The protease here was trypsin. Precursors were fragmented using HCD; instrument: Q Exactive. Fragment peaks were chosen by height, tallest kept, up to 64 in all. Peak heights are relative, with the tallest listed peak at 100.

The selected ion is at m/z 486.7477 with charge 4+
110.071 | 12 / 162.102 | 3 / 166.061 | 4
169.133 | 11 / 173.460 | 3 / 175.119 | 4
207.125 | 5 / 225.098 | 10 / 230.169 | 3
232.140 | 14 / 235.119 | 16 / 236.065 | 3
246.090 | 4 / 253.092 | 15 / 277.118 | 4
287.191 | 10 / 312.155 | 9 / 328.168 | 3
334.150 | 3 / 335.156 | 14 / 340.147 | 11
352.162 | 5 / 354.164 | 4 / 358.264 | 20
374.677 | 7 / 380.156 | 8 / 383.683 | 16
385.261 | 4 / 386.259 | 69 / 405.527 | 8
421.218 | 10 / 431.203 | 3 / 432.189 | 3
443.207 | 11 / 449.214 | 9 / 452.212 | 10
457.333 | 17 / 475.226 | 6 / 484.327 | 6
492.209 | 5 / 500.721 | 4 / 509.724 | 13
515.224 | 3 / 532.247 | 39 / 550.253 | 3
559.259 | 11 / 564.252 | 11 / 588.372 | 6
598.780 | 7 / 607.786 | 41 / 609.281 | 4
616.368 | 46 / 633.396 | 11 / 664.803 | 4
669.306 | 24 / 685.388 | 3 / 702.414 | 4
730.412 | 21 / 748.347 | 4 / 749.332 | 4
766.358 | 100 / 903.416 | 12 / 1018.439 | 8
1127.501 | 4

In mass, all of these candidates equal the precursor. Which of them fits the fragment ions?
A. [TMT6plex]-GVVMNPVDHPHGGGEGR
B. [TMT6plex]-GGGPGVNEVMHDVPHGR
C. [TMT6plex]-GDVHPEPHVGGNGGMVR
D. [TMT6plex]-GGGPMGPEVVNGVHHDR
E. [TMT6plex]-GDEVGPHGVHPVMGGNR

Pick A, [TMT6plex]-GVVMNPVDHPHGGGEGR. b and y ion matches: 20 for A, 3 for B, 2 for C, 2 for D and 2 for E.

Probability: 0.99
Annotated peaks:
H immonium 110.071
y1 175.119
internal-HP-CO 207.125
internal-DH-CO 225.098
whole tag 230.169
y2 232.140
internal-HP 235.119
internal-MN 246.090
internal-DH 253.092
b1 287.191
internal-PVD 312.155
y7^2+ 335.156
internal-VDH 352.162
a2 358.264
y8-H2O^2+ 374.677
y8^2+ 383.683
b2 386.259
y12^3+ 405.527
y9-H2O^2+ 443.207
internal-PVDH 449.214
y9^2+ 452.212
a3 457.333
y5 475.226
y10-H2O^2+ 500.721
y10^2+ 509.724
y6-NH3 515.224
y6 532.247
y11-H2O^2+ 550.253
y11^2+ 559.259
a4 588.372
y12-H2O^2+ 598.780
y12^2+ 607.786
b4 616.368
y13^2+ 664.803
y7 669.306
a5 702.414
b5 730.412
y8-H2O 748.347
y8-NH3 749.332
y8 766.358
y9 903.416
y10 1018.439